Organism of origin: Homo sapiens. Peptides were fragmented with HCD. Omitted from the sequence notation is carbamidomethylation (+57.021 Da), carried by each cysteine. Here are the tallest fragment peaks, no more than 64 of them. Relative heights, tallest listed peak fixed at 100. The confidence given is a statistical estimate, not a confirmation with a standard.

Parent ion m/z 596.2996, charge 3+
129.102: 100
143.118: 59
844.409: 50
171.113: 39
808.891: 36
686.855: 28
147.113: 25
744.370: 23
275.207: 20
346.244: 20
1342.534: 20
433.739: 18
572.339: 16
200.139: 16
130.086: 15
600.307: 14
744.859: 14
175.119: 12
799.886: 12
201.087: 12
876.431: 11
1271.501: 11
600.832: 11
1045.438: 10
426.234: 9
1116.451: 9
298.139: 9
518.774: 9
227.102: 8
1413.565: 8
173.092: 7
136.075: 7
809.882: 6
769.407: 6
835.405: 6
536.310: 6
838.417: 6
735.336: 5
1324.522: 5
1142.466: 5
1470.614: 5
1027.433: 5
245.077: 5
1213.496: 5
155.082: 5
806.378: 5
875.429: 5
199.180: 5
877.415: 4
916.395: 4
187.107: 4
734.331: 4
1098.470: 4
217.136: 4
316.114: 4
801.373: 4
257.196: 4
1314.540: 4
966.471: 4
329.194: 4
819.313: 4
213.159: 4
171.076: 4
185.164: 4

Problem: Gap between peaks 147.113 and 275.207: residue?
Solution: Taking the difference yields 128.094, in agreement with lysine (K), residue mass 128.095.

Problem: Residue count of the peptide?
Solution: Length: 16 residues.

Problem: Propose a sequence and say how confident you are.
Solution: VAEDGDELRTEPEAKK - 99%

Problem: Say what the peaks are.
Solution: y1+ = 147.113; y2+ = 275.207; y3+ = 346.244; y5+ = 572.339; y9++ = 536.310; y10++ = 600.832; y12++ = 686.855; y13++ = 744.370; y14++ = 808.891; y15++ = 844.409; b2+ = 171.113; y1-H2O+ = 129.102; y1-NH3+ = 130.086; y2-H2O+ = 257.196; y14-H2O++ = 799.886; y15-H2O++ = 835.405; a2+ = 143.118; int(AE-CO) = 173.092; int(AK) = 200.139; int(AE) = 201.087; int(EP) = 227.102; int(ED) = 245.077; int(PEA) = 298.139; int(AED) = 316.114; int(PEAK) = 426.234

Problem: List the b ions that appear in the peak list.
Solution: b2.